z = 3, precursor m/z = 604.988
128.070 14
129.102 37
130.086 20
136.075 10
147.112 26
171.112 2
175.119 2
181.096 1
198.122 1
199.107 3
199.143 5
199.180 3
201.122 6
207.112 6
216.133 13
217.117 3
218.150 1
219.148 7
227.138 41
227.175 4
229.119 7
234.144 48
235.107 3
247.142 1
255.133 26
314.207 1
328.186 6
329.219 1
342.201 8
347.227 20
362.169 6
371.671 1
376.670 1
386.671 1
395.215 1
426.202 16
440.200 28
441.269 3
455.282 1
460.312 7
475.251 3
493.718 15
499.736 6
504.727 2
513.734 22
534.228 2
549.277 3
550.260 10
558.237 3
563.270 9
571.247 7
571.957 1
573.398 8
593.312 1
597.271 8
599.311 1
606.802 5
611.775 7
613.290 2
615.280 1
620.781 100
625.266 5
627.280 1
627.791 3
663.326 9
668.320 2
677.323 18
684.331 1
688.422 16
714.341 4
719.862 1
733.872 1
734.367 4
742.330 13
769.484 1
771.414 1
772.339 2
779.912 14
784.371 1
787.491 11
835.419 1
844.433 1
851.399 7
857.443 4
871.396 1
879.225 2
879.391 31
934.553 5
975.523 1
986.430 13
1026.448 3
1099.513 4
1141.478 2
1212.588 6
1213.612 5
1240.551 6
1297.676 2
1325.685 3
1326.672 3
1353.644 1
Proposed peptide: (+26.02)-VESDREHFVDLLLSK (strong, 85%)
Intensity explained: 75%
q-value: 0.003
Precursor neutral mass: 1811.942 Da
Residues the ladder does not order: S3-R5
Assignments: 147.112: y1, 234.144: y2, 347.227: y3, 460.312: y4, 573.398: y5, 688.422: y6, 787.491: y7, 934.553: y8, 779.912: y13++, 844.433: y14++, 255.133: b2, 613.290: b5, 742.330: b6, 371.671: b6++, 879.391: b7, 440.200: b7++, 513.734: b8++, 563.270: b9++, 1240.551: b10, 620.781: b10++, 1353.644: b11, 677.323: b11++, 733.872: b12++, 129.102: y1-H2O, 130.086: y1-NH3, 216.133: y2-H2O, 217.117: y2-NH3, 329.219: y3-H2O, 769.484: y7-H2O, 504.727: b8-H2O++, 611.775: b10-H2O++, 668.320: b11-H2O++, 227.138: a2, 714.341: a6, 851.399: a7, 599.311: precursor-NH3+++, 199.180: int. LL-CO, 201.122: int. LS, 219.148: int. FV-CO, 227.175: int. LL, 229.119: int. DL, 247.142: int. FV, 314.207: int. LLS, 328.186: int. VDL, 342.201: int. DLL, 362.169: int. FVD, 441.269: int. VDLL, 455.282: int. DLLL, 475.251: int. FVDL

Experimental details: Proteolysis: trypsin.